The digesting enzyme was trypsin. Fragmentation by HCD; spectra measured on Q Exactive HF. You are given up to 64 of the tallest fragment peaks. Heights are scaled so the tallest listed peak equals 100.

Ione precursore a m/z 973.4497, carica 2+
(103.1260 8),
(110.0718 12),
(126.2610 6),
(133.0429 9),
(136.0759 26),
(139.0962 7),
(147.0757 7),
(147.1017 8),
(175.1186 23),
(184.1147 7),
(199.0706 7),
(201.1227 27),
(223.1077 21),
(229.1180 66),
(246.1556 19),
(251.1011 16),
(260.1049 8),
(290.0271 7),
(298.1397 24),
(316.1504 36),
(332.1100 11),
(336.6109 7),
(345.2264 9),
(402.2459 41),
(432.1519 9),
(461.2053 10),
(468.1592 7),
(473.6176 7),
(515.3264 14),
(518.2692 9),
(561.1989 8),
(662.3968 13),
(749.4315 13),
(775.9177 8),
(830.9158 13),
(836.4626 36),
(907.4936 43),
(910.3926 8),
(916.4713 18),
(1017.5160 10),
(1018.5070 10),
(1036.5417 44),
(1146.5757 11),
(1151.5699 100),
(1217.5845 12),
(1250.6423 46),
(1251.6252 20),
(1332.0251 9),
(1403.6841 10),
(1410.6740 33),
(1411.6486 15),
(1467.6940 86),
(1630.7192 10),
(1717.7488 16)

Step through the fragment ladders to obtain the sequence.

The precursor, m/z 973.4497 with charge state 2+, has neutral mass 1944.885 Da.

Reading from the C-terminal end, the y series starts at water plus a proton (19.018):
y1 175.1186: +156.1008 = R
y2 246.1556: +71.0370 = A
y3 345.2264: +99.0708 = V
y4 402.2459: +57.0195 = G
y5 515.3264: +113.0805 = L/I
y6 662.3968: +147.0704 = F
y7 749.4315: +87.0347 = S
y8 836.4626: +87.0311 = S
y9 907.4936: +71.0310 = A
y10 1036.5417: +129.0481 = E
y11 1151.5699: +115.0282 = D
y12 1250.6423: +99.0724 = V
y13 1410.6740: +160.0317 = C(+57.02)
y14 1467.6940: +57.0200 = G
From the final y ion to the full peptide (MH+): 478.20 = a gap, not read here

The b ions, taken from the N-terminus, build up from a proton (1.007):
b2 229.1180: +228.1107 = a gap consistent with D + L/I, or E + V, or M + P
b3 316.1504: +87.0324 = S

Given the precursor mass, the b ion at 316.1504 and the y ion at 1467.6940 break bonds that are 163.06 apart: Y

Reading, N- to C-terminus: <228.1107>SYGC(cam)VDEASSFLGVAR (unresolved stretches are given as masses). Leu and Ile weigh the same, so both are written L.

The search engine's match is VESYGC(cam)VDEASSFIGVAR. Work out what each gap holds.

VE weighs 228.111, for the gap of 228.1107.
Total: 1944.889 Da calculated, 1944.885 Da from the precursor.

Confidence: almost certain
Peaks accounted for: y1 175.12, y2 246.16, y3 345.23, y4 402.25, y5 515.33, y6 662.40, y7 749.43, y8 836.46, y9 907.49, y10 1036.54, y11 1151.57, y12 1250.64, y13 1410.67, y14 1467.69, b2 229.12, b3 316.15, b3-H2O 298.14, b4-H2O 461.21, a2 201.12, int SY-CO 223.11, int SY 251.10, int C(cam)V 260.10, int GC(cam)VD 432.15, C(cam) immonium 133.04, Y immonium 136.08